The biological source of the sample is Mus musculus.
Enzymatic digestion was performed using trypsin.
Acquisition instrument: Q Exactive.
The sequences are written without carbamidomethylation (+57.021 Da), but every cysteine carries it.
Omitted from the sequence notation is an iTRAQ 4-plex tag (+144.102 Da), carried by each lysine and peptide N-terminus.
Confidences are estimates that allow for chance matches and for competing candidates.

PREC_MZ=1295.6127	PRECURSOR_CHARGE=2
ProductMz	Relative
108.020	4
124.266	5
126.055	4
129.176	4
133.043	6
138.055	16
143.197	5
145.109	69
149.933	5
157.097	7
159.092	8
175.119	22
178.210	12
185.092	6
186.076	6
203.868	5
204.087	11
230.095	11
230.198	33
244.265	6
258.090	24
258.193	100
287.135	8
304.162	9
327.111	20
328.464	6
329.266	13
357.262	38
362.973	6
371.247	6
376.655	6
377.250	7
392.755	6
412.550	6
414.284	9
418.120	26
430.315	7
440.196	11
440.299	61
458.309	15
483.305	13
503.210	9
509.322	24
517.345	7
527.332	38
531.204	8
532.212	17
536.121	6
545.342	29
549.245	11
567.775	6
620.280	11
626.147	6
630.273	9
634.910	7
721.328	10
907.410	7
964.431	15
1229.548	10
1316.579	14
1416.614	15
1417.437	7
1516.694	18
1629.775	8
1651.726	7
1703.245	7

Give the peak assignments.
y1 175.12 | y2 304.16 | y4 549.25 | y5 620.28 | y6 721.33 | y7 907.41 | y8 964.43 | y12 1416.61 | b1 258.19 | b2 357.26 | b3 458.31 | b4 545.34 | y2-NH3 287.14 | b3-H2O 440.30 | b4-H2O 527.33 | a1 230.20 | a2 329.27 | a3 430.32 | a4 517.35 | internal SP-CO 157.10 | internal SP 185.09 | internal PC-CO 230.10 | internal PC 258.09 | internal PCC 418.12 | internal PCCI 531.20 | internal PCCIV 630.27 | immonium C(cam) 133.04 | immonium W 159.09 | intact tag 145.11

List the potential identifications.
LVTSPCCIVTSTYGWTANMER
Conf.: 0.99

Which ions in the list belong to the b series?
b1, b2, b3 and b4.